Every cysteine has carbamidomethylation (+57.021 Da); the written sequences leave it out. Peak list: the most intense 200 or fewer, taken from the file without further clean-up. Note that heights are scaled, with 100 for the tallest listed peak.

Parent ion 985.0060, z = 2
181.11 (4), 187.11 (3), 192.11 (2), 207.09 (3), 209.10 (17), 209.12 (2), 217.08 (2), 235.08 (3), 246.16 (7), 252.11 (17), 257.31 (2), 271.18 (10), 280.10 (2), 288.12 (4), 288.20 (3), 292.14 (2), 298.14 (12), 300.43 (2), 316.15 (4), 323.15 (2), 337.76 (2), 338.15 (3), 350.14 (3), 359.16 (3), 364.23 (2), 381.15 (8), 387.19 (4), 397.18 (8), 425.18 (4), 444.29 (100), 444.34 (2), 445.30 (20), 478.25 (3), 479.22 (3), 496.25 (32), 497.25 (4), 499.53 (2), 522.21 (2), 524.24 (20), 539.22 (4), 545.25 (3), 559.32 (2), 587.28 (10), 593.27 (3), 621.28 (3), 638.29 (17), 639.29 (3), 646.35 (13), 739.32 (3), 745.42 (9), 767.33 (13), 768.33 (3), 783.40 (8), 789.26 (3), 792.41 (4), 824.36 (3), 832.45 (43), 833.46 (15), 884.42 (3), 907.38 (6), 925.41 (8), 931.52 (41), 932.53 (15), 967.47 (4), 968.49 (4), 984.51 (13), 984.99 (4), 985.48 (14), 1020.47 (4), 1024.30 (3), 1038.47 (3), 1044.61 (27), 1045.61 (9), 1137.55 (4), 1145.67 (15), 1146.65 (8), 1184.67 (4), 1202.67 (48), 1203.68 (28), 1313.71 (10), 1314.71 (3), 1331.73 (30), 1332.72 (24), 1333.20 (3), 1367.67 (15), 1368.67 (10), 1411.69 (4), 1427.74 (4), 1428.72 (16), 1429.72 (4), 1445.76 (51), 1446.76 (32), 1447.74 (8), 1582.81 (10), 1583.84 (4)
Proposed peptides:
#1 VSEAHNEGTIVSVSDGVIR (99%)
Modifications: none | Formula: C82H137N25O31 | Calculated monoisotopic mass: 1967.9912 Da | Peptide ends: one end was not made by the enzyme | Order taken from the database: V1-S2, G8-T9, G16-V17, I18-R19
Fragment assignments: y2 (288.20); y4 (444.29); y5 (559.32); y6 (646.35); y7 (745.42); y8 (832.45); y9 (931.52); y10 (1044.61); y12 (1202.67); y14 (1445.76); y15 (1582.81); b2 (187.11); b3 (316.15); b4 (387.19); b5 (524.24); b6 (638.29); b7 (767.33); b9 (925.41); b10 (1038.47); b11 (1137.55); y2-NH3 (271.18); y12-H2O (1184.67); y13-H2O (1313.71); y14-H2O (1427.74); y14-NH3 (1428.72); y15-NH3^2+ (783.40); b3-H2O (298.14); b10-H2O (1020.47); a5 (496.25); int. AH-CO (181.11); int. AH (209.10); int. SE (217.08); int. HN (252.11); int. SEA (288.12); int. AHN (323.15); int. EAH (338.15); int. VSDG (359.16); int. HNE (381.15); int. SEAH (425.18); y4 13C (445.30); a5 13C (497.25); b6 13C (639.29); b7 13C (768.33); y8 13C (833.46); y9 13C (932.53); y10 13C (1045.61); y12 13C (1203.68); y13-H2O 13C (1314.71); y14-NH3 13C (1429.72); y14 13C (1446.76)

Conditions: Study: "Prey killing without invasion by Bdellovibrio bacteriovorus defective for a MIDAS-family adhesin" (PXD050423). Proteomics of empty E. coli prey bdelloplasts left after predation by a Bdellovibrio bacteriovorus mutant lacking the MIDAS adhesin gene bd0875. The aim was to show that predator proteins secreted during failed invasion remain in the dead prey. A single enriched sample was analysed. The sample: organism: Escherichia coli prey with Bdellovibrio bacteriovorus predator; strain: B. bacteriovorus HD100 Δbd0875 on E. coli S17-1; material: empty bdelloplasts enriched by Percoll gradient; genotype: predator deletion of bd0875 (MIDAS adhesin). The enzyme used for digestion was trypsin. Instrument used: Q Exactive. Fragmentation used: HCD.